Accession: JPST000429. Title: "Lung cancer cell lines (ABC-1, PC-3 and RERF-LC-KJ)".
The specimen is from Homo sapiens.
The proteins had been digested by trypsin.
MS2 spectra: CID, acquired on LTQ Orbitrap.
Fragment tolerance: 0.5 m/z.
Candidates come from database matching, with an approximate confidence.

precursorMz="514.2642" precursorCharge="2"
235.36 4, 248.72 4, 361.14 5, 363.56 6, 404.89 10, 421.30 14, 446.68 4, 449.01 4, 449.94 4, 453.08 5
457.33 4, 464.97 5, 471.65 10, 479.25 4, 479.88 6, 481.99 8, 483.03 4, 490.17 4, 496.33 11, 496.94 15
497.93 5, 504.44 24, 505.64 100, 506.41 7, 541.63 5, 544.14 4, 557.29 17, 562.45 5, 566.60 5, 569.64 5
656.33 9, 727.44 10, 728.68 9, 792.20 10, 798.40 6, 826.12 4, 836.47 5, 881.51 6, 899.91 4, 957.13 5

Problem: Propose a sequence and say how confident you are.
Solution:
1. AGTAAVGHTDK (0.99)

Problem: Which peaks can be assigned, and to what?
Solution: {"505.64": "p-H2O++", "557.29": "y5", "656.33": "y6", "727.44": "y7", "798.40": "y8"}

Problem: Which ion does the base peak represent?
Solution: Assignment for m/z 505.64: p-H2O++, i.e. the whole peptide after loss of water.

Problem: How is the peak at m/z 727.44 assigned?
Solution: It is y7 at m/z 727.44: the last 7 residues (AVGHTDK), charge 1+.

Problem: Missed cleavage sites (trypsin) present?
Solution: None were missed.

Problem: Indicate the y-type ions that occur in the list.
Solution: y5, y6, y7 and y8.